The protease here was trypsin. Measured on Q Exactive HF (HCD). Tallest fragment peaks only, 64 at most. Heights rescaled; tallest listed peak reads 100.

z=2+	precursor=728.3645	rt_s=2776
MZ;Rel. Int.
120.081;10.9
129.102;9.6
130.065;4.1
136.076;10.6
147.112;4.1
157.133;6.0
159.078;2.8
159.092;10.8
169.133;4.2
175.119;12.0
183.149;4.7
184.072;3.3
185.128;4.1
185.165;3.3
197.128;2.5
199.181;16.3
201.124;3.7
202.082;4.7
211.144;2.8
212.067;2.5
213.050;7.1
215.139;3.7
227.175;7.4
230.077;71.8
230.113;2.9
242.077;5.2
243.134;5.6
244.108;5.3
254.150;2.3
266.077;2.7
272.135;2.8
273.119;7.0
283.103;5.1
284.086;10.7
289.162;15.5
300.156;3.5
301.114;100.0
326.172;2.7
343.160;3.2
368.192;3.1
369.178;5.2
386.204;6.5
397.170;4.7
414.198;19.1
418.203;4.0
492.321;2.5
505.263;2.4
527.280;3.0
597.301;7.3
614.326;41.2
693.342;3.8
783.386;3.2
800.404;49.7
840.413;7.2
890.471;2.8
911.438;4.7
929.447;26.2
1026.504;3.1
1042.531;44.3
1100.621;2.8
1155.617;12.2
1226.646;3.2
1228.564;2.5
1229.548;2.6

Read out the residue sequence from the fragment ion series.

For precursor m/z 728.3645 and charge 2+: neutral mass 1454.714 Da.

We read the y series from the C-terminus, starting from water plus a proton (19.018):
y1 175.119: +156.101 = R
y2 289.162: +114.043 = N
y3 418.203: +129.041 = E
y5 614.326: +196.123 = possibly P + V
y6 800.404: +186.078 = W
y7 929.447: +129.043 = E
y8 1042.531: +113.084 = L/I
y9 1155.617: +113.086 = L/I
y10 1226.646: +71.029 = A
Difference between MH+ and the last y ion: 229.08 = possibly D + N

b ladder, read from the N-terminal end, beginning with a proton (1.007):
b2 230.077: +229.070 = possibly D + N
b3 301.114: +71.037 = A
b4 414.198: +113.084 = L/I
b5 527.280: +113.082 = L/I

These steps get as far as [gap 229.070]ALLEW[gap 196.123]ENR, leaving the gaps open. I and L are not distinguished.

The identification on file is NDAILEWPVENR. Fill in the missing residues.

The gap of 229.070 is ND, calculated 229.070.
The gap of 196.123 is PV, calculated 196.121.
Its calculated mass is 1454.715 Da, and the precursor gives 1454.714.

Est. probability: 99%
Fragment matches:
- int AI-CO, 157.133
- imm W, 159.092
- int PV-CO, 169.133
- y1, 175.119
- int AI, 185.128
- int PV, 197.128
- int IL-CO, 199.181
- a2, 202.082
- b2-H2O, 212.067
- b2-NH3, 213.050
- int LE-CO, 215.139
- int IL, 227.175
- b2, 230.077
- int LE, 243.134
- y2-NH3, 272.135
- a3, 273.119
- b3-H2O, 283.103
- b3-NH3, 284.086
- y2, 289.162
- int DAI, 300.156
- b3, 301.114
- int PVE, 326.172
- int VEN, 343.160
- a4, 386.204
- b4-NH3, 397.170
- b4, 414.198
- y3, 418.203
- b5, 527.280
- y5-NH3, 597.301
- y5, 614.326
- y6, 800.404
- y7-H2O, 911.438
- y7, 929.447
- y8, 1042.531
- y9, 1155.617
- y10, 1226.646